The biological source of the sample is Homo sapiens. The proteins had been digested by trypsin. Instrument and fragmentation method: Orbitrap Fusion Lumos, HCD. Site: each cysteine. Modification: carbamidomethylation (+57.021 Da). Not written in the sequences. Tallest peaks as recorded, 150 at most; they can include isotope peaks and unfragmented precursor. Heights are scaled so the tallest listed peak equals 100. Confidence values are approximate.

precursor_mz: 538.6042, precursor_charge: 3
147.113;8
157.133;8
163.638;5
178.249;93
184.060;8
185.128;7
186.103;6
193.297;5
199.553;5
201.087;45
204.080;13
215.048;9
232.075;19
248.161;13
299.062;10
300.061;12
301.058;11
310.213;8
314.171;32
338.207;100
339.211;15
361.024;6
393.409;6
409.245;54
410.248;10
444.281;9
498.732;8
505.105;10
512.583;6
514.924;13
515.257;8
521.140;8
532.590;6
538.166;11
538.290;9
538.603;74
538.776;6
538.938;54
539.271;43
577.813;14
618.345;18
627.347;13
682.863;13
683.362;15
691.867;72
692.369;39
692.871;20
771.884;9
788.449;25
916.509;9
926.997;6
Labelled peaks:
y1 +K: 147.113
y2 +T: 248.161
y4 +PV: 444.281
y6 +SS: 618.345
y8 +GL: 788.449
y9 +Q: 916.509
y11++ +TH: 577.813
y12++ +V: 627.347
y13++ +E: 691.867
y14++ +C: 771.884
y14+++: 514.924
b2 +AC: 232.075
b9++: 498.732
y13-H2O++: 682.863
a2: 204.080
p+++: 538.603
y14+++ M+1: 515.257
p+++ M+1: 538.938
p+++ M+2: 539.271
y13-H2O++ M+1: 683.362
y13++ M+1: 692.369
y13++ M+2: 692.871
Best match: ACEVTHQGLSSPVTK (high)
PTMs: only the fixed ones
Monoisotopic mass: 1612.7879 Da
Error: +1.8 ppm
Share of listed intensity explained: 50%
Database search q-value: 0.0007
Neutral mass: 1612.791 Da
Specificity: one end was not made by the enzyme